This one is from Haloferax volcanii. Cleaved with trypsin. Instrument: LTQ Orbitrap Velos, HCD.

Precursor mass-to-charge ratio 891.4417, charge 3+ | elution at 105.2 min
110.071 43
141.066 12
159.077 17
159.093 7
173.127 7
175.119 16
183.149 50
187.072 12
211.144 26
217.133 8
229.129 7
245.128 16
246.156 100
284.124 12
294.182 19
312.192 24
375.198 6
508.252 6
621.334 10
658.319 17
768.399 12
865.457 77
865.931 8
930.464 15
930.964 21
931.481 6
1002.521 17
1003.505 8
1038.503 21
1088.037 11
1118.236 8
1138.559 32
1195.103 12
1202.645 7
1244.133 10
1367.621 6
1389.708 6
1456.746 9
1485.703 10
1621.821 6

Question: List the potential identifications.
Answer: GEPLTVTDEGREWTVHPFLFDAR
Probability correct: 99%

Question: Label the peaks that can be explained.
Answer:
m/z 110.071: Imm-H
m/z 159.077: a2+
m/z 159.093: Imm-W
m/z 175.119: y1+
m/z 183.149: internal-PL-CO
m/z 187.072: b2+
m/z 211.144: internal-PL
m/z 217.133: internal-PF-CO
m/z 229.129: y2-NH3+
m/z 245.128: internal-PF
m/z 246.156: y2+
m/z 284.124: b3+
m/z 294.182: internal-PLT-H2O
m/z 312.192: internal-PLT
m/z 508.252: y4+
m/z 621.334: y5+
m/z 768.399: y6+
m/z 865.457: y7+
m/z 930.464: y15++
m/z 930.964: y15++ isotope
m/z 1002.521: y8+
m/z 1038.503: y17++
m/z 1088.037: y18++
m/z 1138.559: y19++
m/z 1195.103: y20++